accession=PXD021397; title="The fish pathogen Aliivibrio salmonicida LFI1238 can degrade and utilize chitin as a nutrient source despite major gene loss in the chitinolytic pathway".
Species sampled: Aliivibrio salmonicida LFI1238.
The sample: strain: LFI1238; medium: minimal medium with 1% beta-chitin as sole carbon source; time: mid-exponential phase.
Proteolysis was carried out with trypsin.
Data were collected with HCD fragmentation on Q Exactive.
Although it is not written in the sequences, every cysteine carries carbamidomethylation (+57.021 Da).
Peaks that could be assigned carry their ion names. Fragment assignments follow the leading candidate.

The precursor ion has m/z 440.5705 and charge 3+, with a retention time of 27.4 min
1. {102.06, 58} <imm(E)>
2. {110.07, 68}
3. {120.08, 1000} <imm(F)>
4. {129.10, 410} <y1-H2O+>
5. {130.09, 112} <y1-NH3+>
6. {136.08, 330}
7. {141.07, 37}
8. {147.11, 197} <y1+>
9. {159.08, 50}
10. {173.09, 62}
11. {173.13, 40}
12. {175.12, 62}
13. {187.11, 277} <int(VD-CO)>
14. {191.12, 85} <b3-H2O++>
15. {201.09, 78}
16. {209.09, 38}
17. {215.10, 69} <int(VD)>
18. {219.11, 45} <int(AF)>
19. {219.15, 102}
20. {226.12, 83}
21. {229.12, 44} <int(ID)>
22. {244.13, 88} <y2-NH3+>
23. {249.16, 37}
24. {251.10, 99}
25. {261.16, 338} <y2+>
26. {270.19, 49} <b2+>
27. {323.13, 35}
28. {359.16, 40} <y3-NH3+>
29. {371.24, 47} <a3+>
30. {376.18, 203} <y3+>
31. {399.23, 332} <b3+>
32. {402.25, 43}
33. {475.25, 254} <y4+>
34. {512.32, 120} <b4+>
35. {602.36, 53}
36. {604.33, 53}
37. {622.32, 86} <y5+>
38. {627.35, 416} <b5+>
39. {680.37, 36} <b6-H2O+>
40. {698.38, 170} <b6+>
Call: RIEIDAFVDNK [very strong, 99%]
Modified residues: none; Formula: C58H94N16O19; Monoisotopic mass: 1318.6881 Da; Error: +1.2 ppm; Share of listed intensity explained: 78%; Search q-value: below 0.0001; Organism: Aliivibrio salmonicida; Measured neutral mass: 1318.690 Da